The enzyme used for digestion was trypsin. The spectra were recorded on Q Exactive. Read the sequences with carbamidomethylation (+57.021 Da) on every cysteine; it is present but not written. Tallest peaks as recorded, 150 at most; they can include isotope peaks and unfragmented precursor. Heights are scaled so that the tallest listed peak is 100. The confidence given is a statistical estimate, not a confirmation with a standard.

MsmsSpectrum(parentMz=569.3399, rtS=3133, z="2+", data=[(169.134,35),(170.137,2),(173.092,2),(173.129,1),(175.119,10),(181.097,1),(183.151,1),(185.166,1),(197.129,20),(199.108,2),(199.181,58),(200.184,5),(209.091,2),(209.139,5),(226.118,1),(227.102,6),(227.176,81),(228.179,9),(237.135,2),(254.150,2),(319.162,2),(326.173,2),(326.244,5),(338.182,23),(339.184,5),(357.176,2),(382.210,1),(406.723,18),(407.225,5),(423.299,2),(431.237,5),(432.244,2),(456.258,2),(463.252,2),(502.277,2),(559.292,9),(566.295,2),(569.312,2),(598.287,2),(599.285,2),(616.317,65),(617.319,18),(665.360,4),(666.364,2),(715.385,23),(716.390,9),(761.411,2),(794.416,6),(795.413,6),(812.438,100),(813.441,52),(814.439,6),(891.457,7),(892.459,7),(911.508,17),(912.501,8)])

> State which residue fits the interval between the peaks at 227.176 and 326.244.
The step is 99.068; valine (V) has residue mass 99.068 and matches it.

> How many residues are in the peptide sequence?
It contains 12 residues.

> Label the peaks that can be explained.
169.134 is int. VP-28; 170.137 is int. VP-28 iso1; 175.119 is y1; 197.129 is int. VP; 199.181 is a2; 200.184 is a2 iso1; 227.176 is b2; 228.179 is b2 iso1; 254.150 is int. PVG; 326.244 is b3; 382.210 is int. PVGGA; 406.723 is y9(2+); 407.225 is y9(2+) iso1; 423.299 is b4; 431.237 is y4; 432.244 is y4 iso1; 456.258 is y10(2+); 502.277 is y5; 559.292 is y6; 599.285 is y7-17; 616.317 is y7; 617.319 is y7 iso1; 715.385 is y8; 716.390 is y8 iso1; 795.413 is y9-17; 812.438 is y9; 813.441 is y9 iso1; 814.439 is y9 iso2; 911.508 is y10

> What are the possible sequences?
{"IIVPVGGAGAQR": "99%"}

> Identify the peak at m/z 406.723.
m/z 406.723: y9(2+), the last 9 residues (PVGGAGAQR), charge 2+.

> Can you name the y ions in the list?
y1, y4, y5, y6, y7, y8, y9 and y10.